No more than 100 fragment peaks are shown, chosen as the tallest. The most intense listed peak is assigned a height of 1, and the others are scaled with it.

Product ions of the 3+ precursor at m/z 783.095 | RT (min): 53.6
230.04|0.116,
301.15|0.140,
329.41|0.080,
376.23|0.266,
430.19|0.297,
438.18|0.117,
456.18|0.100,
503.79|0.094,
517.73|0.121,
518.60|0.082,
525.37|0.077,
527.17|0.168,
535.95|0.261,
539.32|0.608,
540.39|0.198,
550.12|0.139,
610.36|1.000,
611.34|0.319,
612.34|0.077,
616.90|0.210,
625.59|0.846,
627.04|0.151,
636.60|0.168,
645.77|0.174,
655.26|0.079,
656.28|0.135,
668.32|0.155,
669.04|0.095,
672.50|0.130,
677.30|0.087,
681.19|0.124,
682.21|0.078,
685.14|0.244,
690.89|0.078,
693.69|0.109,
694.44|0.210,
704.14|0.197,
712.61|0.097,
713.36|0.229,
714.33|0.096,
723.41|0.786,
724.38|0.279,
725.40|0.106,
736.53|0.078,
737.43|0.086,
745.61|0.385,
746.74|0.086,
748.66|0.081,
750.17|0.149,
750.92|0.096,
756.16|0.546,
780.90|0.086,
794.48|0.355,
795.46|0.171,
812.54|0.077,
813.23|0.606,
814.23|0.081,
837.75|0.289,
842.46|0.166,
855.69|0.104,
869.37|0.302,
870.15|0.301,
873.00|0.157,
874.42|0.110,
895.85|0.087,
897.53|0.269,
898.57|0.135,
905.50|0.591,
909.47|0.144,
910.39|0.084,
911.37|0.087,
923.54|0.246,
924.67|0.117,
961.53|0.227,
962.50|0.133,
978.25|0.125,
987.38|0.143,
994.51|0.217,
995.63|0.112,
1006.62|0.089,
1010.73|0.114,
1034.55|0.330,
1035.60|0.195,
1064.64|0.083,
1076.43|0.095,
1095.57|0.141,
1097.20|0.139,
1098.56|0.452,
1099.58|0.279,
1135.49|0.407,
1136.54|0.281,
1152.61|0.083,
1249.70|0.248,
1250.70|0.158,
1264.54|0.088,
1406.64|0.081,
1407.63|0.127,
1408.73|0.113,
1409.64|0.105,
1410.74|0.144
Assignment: [TMT6plex]-VIM[Oxidation]VTGDHPGTAEAIAYK[TMT6plex] (confident, 99%)
Modifications: a TMT 6/10/11-plex tag on the N-terminus, oxidation on M3 and a TMT 6/10/11-plex tag on K18
Calculated monoisotopic mass: 2346.2659 Da
Explained intensity: 43%
Backbone bonds with an ion: 11 of 17
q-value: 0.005
From protein: Cation-transporting P-type ATPase N-terminal domain-containing protein (PECAL_6P04890, A0A8J2T1N8)
Taxon: Pelagomonas calceolata
Assignments: y(1) at 376.23 | y(2) at 539.32 | y(2) iso1 at 540.39 | y(3) at 610.36 | y(3) iso1 at 611.34 | y(10)^2 at 625.59 | b(10)^2 at 627.04 | b(11)^2 at 677.30 | b(12)^2 at 713.36 | y(4) at 723.41 | y(4) iso1 at 724.38 | y(5) at 794.48 | y(5) iso1 at 795.46 | b(14)^2 at 813.23 | b(15)^2 at 869.37 | y(6) at 923.54 | y(6) iso1 at 924.67 | b(7) at 961.53 | b(7) iso1 at 962.50 | y(7) at 994.51 | y(7) iso1 at 995.63 | y(8) at 1095.57 | b(8) at 1098.56 | b(8) iso1 at 1099.58 | y(9) at 1152.61 | y(10) at 1249.70 | y(10) iso1 at 1250.70

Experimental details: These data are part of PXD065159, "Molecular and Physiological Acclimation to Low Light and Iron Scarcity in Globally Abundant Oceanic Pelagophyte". The material is from Pelagomonas calceolata. Sample conditions: strain: CCMP1756; material: cells; medium: Aquil synthetic seawater; mixed conditions: iron replete, deplete and resupply at high and low light, day and night, plus pooled reference; fraction: 10. The proteins had been digested by trypsin. Instrument and fragmentation method: LTQ Orbitrap Velos, CID. Fragment tolerance: 0.5 m/z.